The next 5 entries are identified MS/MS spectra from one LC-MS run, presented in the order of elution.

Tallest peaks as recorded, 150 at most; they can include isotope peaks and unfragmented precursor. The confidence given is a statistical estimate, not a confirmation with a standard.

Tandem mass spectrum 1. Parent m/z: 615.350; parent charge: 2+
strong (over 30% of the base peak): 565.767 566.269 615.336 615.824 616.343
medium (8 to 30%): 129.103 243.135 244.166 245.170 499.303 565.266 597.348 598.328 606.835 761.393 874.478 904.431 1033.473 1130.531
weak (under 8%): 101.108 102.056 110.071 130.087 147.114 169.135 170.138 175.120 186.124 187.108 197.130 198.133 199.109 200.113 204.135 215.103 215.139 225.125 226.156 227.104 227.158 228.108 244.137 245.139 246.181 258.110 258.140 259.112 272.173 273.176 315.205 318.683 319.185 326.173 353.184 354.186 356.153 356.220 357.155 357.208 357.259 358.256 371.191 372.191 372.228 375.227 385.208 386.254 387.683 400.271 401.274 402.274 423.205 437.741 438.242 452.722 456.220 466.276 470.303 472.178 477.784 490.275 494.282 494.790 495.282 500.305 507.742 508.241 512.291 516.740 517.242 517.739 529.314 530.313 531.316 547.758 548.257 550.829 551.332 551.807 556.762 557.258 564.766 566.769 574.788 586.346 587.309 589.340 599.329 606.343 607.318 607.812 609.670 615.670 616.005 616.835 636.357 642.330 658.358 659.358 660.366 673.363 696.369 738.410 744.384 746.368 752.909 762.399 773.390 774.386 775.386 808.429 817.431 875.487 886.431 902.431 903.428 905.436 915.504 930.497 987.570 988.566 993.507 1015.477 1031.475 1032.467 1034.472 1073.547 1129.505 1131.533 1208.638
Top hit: ELILGDRQTGK 99%
Backbone bonds with an ion: 7 of 10
Residues the ladder does not order: G5-D6, R7-T9
Ion assignments: 101.11 -> imm(K), 102.06 -> a1, 129.10 -> y1-H2O, 130.09 -> y1-NH3, 147.11 -> y1, 186.12 -> y2-H2O, 187.11 -> y2-NH3, 204.14 -> y2, 215.14 -> a2, 225.13 -> b2-H2O, 243.14 -> b2, 244.14 -> b2 M+1, 356.22 -> b3, 437.74 -> y8 2+, 438.24 -> y8 2+ M+1, 494.28 -> y9 2+, 550.83 -> y10 2+, 551.33 -> y10 2+ M+1, 589.34 -> y5, 606.34 -> precursor-H2O 2+, 606.84 -> precursor-NH3 2+, 761.39 -> y7, 762.40 -> y7 M+1, 874.48 -> y8, 875.49 -> y8 M+1, 987.57 -> y9, 988.57 -> y9 M+1

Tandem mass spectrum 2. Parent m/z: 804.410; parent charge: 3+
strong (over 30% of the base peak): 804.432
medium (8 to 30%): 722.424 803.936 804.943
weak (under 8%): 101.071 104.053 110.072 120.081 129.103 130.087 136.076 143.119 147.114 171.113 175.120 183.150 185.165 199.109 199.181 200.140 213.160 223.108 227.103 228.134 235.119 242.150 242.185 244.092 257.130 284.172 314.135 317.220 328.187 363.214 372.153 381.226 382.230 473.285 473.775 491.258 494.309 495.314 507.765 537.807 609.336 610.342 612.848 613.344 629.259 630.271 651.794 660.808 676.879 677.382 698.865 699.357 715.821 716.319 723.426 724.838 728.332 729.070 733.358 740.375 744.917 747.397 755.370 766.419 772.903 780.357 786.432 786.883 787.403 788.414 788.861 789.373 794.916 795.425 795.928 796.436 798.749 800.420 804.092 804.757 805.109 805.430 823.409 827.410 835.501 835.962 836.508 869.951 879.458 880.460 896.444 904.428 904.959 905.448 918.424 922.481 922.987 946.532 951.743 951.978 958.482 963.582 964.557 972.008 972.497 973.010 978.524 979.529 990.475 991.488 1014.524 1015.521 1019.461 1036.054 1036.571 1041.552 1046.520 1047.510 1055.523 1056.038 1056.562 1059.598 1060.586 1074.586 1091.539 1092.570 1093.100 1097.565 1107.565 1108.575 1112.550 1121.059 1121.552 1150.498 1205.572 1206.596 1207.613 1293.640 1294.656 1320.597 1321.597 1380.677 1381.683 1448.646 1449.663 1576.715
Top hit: GLMTTVHSYTNDQQILDLPHK 99%
Backbone bonds with an ion: 17 of 20
Residues the ladder does not order: G1-L2, T4-V6
Ion assignments: 101.07 -> imm(Q), 104.05 -> imm(M), 110.07 -> imm(H), 129.10 -> y1-H2O, 130.09 -> y1-NH3, 136.08 -> imm(Y), 143.12 -> a2, 147.11 -> y1, 171.11 -> b2, 235.12 -> int. PH, 242.15 -> int. QI, 244.09 -> int. DQ, 284.17 -> y2, 363.21 -> y3-H2O, 372.15 -> int. DQQ, 381.23 -> y3, 382.23 -> y3 M+1, 473.29 -> y8-H2O 2+, 473.78 -> y8-NH3 2+, 494.31 -> y4, 495.31 -> y4 M+1, 537.81 -> y9-NH3 2+, 609.34 -> y5, 610.34 -> y5 M+1, 651.79 -> b12-H2O 2+, 660.81 -> b12 2+, 715.82 -> b13-H2O 2+, 716.32 -> b13-NH3 2+, 722.42 -> y6, 723.43 -> y6 M+1, 724.84 -> b13 2+, 740.38 -> b7, 780.36 -> b14-NH3 2+, 788.86 -> b14 2+, 798.75 -> precursor-NH3 3+, 827.41 -> b8, 835.50 -> y7, 836.51 -> y7 M+1, 896.44 -> y15-NH3 2+, 904.96 -> y15 2+, 946.53 -> y8-NH3, 963.58 -> y8, 990.48 -> b9, 1046.52 -> y18-H2O 2+, 1055.52 -> y18 2+, 1074.59 -> y9-NH3, 1091.54 -> b10, 1112.55 -> y19-NH3 2+, 1121.06 -> y19 2+, 1121.55 -> y19 2+ M+1, 1205.57 -> b11, 1320.60 -> b12, 1321.60 -> b12 M+1, 1448.65 -> b13, 1576.72 -> b14

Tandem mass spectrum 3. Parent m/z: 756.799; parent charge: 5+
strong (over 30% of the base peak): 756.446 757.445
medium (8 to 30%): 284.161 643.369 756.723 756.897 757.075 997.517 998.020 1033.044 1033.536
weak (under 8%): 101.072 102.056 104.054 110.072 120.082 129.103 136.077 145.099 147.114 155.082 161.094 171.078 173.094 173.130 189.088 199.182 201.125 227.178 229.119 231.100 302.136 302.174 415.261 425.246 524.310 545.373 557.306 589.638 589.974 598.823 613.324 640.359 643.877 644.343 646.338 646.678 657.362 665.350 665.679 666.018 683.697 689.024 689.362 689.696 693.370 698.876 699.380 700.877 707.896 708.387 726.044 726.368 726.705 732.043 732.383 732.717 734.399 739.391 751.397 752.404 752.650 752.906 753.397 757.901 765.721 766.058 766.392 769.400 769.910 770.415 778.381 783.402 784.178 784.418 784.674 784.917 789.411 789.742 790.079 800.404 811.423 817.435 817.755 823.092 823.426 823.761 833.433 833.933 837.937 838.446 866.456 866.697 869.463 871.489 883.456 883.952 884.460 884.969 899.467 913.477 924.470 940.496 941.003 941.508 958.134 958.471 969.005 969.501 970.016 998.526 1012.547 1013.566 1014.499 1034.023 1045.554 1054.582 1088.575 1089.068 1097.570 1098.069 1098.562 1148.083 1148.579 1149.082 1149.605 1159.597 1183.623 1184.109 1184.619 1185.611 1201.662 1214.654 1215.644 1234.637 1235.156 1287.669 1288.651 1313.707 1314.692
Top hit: TSLLDAIRETNVTATEAGGITQHIGAYQVEHNNKK 99%
Backbone bonds with an ion: 20 of 34
Residues the ladder does not order: T1-S2, D5-N11, Q22-H23, G25-A26, Y27-V29, H31-K34
Ion assignments: 101.07 -> imm(Q), 102.06 -> imm(E), 110.07 -> imm(H), 129.10 -> y1-H2O, 136.08 -> imm(Y), 145.10 -> int. TA-CO, 147.11 -> y1, 155.08 -> int. TA-H2O, 161.09 -> a2, 171.08 -> b2-H2O, 173.09 -> int. TA, 173.13 -> int. SL-CO, 189.09 -> b2, 199.18 -> int. LL-CO, 201.13 -> int. SL, 227.18 -> int. LL, 229.12 -> int. LD, 231.10 -> int. ET, 284.16 -> b3-H2O, 302.14 -> int. ATE, 302.17 -> b3, 415.26 -> b4, 589.64 -> y15 3+, 589.97 -> y15 3+ M+1, 598.82 -> b11-H2O 2+, 640.36 -> y5, 644.34 -> y11 2+, 646.34 -> y17 3+, 646.68 -> y17 3+ M+1, 657.36 -> b12 2+, 665.35 -> y18 3+, 665.68 -> y18 3+ M+1, 666.02 -> y18 3+ M+2, 689.02 -> y19 3+, 689.36 -> y19 3+ M+1, 689.70 -> y19 3+ M+2, 698.88 -> b13-H2O 2+, 699.38 -> b13-NH3 2+, 700.88 -> y12 2+, 707.90 -> b13 2+, 732.04 -> y20 3+, 732.38 -> y20 3+ M+1, 732.72 -> y20 3+ M+2, 734.40 -> b14-H2O 2+, 751.40 -> y6-H2O, 753.40 -> precursor-NH3 5+, 765.72 -> y21 3+, 766.06 -> y21 3+ M+1, 766.39 -> y21 3+ M+2, 769.40 -> y6, 789.41 -> y22 3+, 789.74 -> y22 3+ M+1, 790.08 -> y22 3+ M+2, 823.09 -> y23 3+, 823.43 -> y23 3+ M+1, 823.76 -> y23 3+ M+2, 833.43 -> y14 2+, 833.93 -> y14 2+ M+1, 883.95 -> y15 2+, 884.46 -> y15 2+ M+1, 884.97 -> y15 2+ M+2, 913.48 -> b18-H2O 2+, 940.50 -> y16 2+, 941.00 -> y16 2+ M+1, 941.51 -> y16 2+ M+2, 969.01 -> y17 2+, 969.50 -> y17 2+ M+1, 997.52 -> y18 2+, 998.02 -> y18 2+ M+1, 998.53 -> y18 2+ M+2, 1033.04 -> y19 2+, 1088.58 -> y20-H2O 2+, 1089.07 -> y20-H2O 2+ M+1, 1097.57 -> y20 2+, 1098.07 -> y20 2+ M+1, 1098.56 -> y20 2+ M+2, 1148.08 -> y21 2+, 1148.58 -> y21 2+ M+1, 1149.08 -> y21 2+ M+2, 1159.60 -> y9, 1183.62 -> y22 2+, 1214.65 -> b11, 1287.67 -> y11, 1313.71 -> b12

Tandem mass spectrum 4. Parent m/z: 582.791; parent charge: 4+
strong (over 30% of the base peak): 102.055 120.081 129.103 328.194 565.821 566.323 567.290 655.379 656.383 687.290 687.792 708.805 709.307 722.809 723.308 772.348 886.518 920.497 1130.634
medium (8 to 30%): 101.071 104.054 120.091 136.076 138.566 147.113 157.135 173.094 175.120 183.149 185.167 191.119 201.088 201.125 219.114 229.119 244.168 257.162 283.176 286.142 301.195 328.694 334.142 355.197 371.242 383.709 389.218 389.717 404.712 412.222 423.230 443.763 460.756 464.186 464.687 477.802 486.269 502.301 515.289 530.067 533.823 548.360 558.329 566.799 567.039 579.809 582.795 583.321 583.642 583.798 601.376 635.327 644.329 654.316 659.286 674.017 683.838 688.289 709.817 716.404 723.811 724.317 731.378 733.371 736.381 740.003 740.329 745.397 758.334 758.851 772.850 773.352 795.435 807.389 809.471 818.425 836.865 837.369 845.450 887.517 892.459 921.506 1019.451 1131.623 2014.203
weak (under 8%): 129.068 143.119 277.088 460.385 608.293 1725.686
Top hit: M[Oxidation]EFRFNTVEEAIEDIRQGK 90%
Backbone bonds with an ion: 8 of 18
Residues the ladder does not order: M1-E2, F3-V8, A11-I12, I15-G18
Ion assignments: 101.07 -> imm(Q), 102.06 -> imm(E), 104.05 -> imm(M), 120.08 -> imm(F), 129.10 -> y1-H2O, 147.11 -> y1, 277.09 -> b2, 301.20 -> y5 2+, 423.23 -> y7 2+, 515.29 -> y9 2+, 579.81 -> y10 2+, 601.38 -> y5, 635.33 -> y11-H2O 2+, 644.33 -> y11 2+, 709.31 -> b5-H2O, 716.40 -> y6, 845.45 -> y7

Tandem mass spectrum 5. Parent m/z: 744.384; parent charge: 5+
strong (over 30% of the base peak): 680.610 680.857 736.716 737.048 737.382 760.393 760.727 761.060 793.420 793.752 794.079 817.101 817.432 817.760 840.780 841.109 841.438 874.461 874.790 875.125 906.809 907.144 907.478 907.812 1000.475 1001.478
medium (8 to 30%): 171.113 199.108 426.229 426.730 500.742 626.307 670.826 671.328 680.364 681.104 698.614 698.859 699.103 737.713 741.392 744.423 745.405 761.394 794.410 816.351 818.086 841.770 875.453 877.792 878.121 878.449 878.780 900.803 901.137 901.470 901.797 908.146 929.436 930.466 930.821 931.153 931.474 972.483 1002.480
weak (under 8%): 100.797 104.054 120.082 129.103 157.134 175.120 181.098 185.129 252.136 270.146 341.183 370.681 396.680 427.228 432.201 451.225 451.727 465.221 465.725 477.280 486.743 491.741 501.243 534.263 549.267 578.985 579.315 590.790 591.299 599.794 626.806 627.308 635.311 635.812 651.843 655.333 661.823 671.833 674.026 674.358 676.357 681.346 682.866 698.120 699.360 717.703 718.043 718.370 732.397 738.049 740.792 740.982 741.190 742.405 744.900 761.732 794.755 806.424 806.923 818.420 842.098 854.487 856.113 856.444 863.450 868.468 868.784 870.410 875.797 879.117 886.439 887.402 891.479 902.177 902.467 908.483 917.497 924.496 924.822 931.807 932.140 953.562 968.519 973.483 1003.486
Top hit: GGPGMREMLAPTAAVAGMGLDRDVALLTDGRFSGATR 99%
Backbone bonds with an ion: 17 of 36
Residues the ladder does not order: G1-M8, G19-D21, R22-D23, A25-L27, T28-D29, G30-T36
Ion assignments: 104.05 -> imm(M), 120.08 -> imm(F), 157.13 -> int. LA-CO, 171.11 -> int. AV, 175.12 -> y1, 181.10 -> int. PT-H2O, 185.13 -> int. LA, 199.11 -> int. PT, 252.14 -> int. APT-H2O, 270.15 -> int. APT, 341.18 -> int. APTA, 426.23 -> y8 2+, 426.73 -> y8 2+ M+1, 427.23 -> y8 2+ M+2, 465.22 -> b9 2+, 465.73 -> b9 2+ M+1, 491.74 -> b10-H2O 2+, 500.74 -> b10 2+, 501.24 -> b10 2+ M+1, 534.26 -> y10 2+, 549.27 -> b11 2+, 578.99 -> y16 3+, 579.32 -> y16 3+ M+1, 590.79 -> b12-H2O 2+, 599.79 -> b12 2+, 626.31 -> b13-H2O 2+, 626.81 -> b13-H2O 2+ M+1, 627.31 -> b13-H2O 2+ M+2, 635.31 -> b13 2+, 635.81 -> b13 2+ M+1, 661.82 -> b14-H2O 2+, 670.83 -> b14 2+, 671.33 -> b14 2+ M+1, 671.83 -> b14 2+ M+2, 674.03 -> y19 3+, 674.36 -> y19 3+ M+1, 682.87 -> y13 2+, 717.70 -> y20 3+, 718.04 -> y20 3+ M+1, 732.40 -> y14 2+, 736.72 -> y21 3+, 737.05 -> y21 3+ M+1, 737.38 -> y21 3+ M+2, 737.71 -> y21 3+ M+3, 740.98 -> precursor-NH3 5+, 760.39 -> y22 3+, 760.73 -> y22 3+ M+1, 761.06 -> y22 3+ M+2, 761.39 -> y22 3+ M+3, 793.42 -> y23 3+, 793.75 -> y23 3+ M+1, 794.08 -> y23 3+ M+2, 794.41 -> y23 3+ M+3, 816.35 -> b8, 817.10 -> y24 3+, 817.43 -> y24 3+ M+1, 817.76 -> y24 3+ M+2, 840.78 -> y25 3+, 841.11 -> y25 3+ M+1, 841.44 -> y25 3+ M+2, 841.77 -> y25 3+ M+3, 874.46 -> y26 3+, 874.79 -> y26 3+ M+1, 875.13 -> y26 3+ M+2, 875.45 -> y26 3+ M+3, 906.81 -> y27 3+, 907.14 -> y27 3+ M+1, 907.48 -> y27 3+ M+2, 907.81 -> y27 3+ M+3, 929.44 -> b9, 972.48 -> a10, 973.48 -> a10 M+1, 1000.48 -> b10, 1001.48 -> b10 M+1, 1002.48 -> b10 M+2, 1003.49 -> b10 M+3

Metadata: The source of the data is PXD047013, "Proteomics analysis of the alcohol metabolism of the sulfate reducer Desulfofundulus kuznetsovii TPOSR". In terms of species, the sample is from Desulfofundulus sp. TPOSR. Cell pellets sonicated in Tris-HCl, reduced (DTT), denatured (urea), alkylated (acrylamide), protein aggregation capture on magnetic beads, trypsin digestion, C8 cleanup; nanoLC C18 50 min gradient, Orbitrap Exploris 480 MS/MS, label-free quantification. Sample details: strain: TPOSR (DSM 110707); genome: GCF_011393055.1; material: cells; treatment: lactate (20 mM) as electron donor; time: mid-exponential phase. Protease used: trypsin. The spectra come from Orbitrap Exploris 480, and fragmentation was by HCD.